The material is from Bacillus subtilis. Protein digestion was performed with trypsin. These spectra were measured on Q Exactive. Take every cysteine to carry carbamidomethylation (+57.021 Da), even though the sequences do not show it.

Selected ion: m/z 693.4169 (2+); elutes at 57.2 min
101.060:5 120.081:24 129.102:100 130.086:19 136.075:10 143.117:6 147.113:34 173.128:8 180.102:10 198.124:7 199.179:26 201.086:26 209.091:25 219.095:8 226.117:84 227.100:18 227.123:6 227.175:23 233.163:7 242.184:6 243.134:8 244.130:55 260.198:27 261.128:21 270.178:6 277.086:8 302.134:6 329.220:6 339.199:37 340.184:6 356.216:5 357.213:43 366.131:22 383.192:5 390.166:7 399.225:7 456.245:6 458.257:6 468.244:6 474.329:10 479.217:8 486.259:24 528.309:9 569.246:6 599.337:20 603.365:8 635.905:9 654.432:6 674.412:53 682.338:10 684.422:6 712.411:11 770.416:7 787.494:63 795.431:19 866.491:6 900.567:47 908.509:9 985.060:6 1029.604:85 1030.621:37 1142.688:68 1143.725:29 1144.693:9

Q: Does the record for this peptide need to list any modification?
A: Yes. Modification list: deamidation on Q8.

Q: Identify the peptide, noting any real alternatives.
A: DKLELIAQ[+0.9840]TLLK
Match confidence: 0.99
Next best: n/a

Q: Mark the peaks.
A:
147.113 y1 +K
260.198 y2 +L
474.329 y4 +TL
603.365 y5 +Q[+0.9840]
674.412 y6 +A
787.494 y7 +I
900.567 y8 +L
1029.604 y9 +E
1142.688 y10 +L
635.905 y11++ +K
244.130 b2 +DK
357.213 b3 +L
486.259 b4 +E
599.337 b5 +L
712.411 b6 +I
129.102 y1-H2O
130.086 y1-NH3
226.117 b2-H2O
227.100 b2-NH3
339.199 b3-H2O
340.184 b3-NH3
468.244 b4-H2O
329.220 a3
458.257 a4
684.422 precursor-H2O++
199.179 internal-LI-CO
201.086 internal-AQ[+0.9840]
227.175 internal-LI
243.134 internal-LE
302.134 internal-AQ[+0.9840]T
356.216 internal-LEL
227.123 b2-H2O iso1

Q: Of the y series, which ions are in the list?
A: y1, y2, y4, y5, y6, y7, y8, y9, y10 and y11.

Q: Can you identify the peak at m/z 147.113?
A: The peak at m/z 147.113 belongs to y1, i.e. the last residue (K), charge 1+.

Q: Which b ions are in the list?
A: b2, b3, b4, b5 and b6.

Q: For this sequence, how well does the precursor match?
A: A theoretical m/z of 693.4161 puts the error at +1.1 ppm.